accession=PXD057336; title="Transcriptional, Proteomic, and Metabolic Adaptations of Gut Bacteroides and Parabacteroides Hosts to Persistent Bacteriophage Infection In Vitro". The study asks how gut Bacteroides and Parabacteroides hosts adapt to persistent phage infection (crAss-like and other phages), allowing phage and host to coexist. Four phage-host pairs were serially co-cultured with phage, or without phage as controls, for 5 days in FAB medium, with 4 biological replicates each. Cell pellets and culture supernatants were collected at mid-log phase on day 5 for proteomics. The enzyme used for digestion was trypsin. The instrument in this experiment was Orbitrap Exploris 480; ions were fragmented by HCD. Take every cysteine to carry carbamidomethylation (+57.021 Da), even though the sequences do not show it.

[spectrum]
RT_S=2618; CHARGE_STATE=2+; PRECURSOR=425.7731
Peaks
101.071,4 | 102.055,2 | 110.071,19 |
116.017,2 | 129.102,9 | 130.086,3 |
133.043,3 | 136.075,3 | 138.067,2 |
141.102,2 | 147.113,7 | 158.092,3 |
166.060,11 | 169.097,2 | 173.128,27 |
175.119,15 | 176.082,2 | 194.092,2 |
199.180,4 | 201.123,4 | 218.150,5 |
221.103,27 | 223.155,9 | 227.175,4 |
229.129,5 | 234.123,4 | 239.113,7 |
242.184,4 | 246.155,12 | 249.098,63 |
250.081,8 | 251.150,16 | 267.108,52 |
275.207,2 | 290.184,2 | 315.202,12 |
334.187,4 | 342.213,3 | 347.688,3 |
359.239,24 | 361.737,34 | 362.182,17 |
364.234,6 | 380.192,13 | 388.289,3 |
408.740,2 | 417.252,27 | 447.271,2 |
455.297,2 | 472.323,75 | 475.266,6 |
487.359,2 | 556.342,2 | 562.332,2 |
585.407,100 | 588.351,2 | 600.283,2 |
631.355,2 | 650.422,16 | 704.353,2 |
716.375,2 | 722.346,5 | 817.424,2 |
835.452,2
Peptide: SIYVLKK (prob. 70%); anything else (prob. 30%)
Neutral mass: 849.532 Da
Annotated peaks: y1 = 147.11, y2 = 275.21, y3 = 388.29, y4 = 487.36, y5 = 650.42, b2 = 201.12, y1-18 = 129.10, y1-17 = 130.09, a2 = 173.13, immonium Y = 136.08